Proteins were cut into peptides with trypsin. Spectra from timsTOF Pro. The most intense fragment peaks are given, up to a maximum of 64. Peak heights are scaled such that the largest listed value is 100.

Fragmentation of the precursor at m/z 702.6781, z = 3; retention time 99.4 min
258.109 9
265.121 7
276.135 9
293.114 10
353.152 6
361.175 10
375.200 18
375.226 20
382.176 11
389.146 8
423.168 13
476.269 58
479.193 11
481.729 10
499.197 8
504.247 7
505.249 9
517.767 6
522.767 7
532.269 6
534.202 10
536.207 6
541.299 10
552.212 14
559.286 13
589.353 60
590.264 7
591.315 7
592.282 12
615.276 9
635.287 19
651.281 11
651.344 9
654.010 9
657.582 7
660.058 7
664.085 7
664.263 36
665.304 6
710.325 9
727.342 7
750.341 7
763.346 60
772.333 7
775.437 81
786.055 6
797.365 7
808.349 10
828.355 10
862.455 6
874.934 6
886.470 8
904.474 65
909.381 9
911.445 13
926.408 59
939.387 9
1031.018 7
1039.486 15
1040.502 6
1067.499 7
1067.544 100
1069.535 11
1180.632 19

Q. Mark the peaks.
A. [(1067.544, "y8"), (775.437, "y6"), (904.474, "y7"), (589.353, "y5"), (763.346, "b6"), (926.408, "b7"), (476.269, "y4"), (375.226, "y3"), (635.287, "b5"), (1180.632, "y9"), (375.200, "b3"), (1039.486, "b8"), (552.212, "internal-EMQY"), (423.168, "internal-MQY"), (479.193, "internal-YEW"), (293.114, "internal-YE"), (258.109, "internal-QE"), (909.381, "b7-NH3"), (276.135, "internal-FQ"), (886.470, "y7-H2O"), (504.247, "b4"), (265.121, "internal-YE-CO")]

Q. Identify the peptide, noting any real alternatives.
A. VFQEMQYIYEWITDLK
Est. probability: 99%

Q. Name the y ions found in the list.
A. y3, y4, y5, y6, y7, y8 and y9.

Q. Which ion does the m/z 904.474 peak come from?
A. At m/z 904.474: y7, corresponding to the last 7 residues (EWITDLK), charge 1+.

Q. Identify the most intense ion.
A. Assignment for m/z 1067.544: y8, i.e. the last 8 residues (YEWITDLK), charge 1+.

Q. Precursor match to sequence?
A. The theoretical m/z is 702.6799, which gives an error of -2.6 ppm.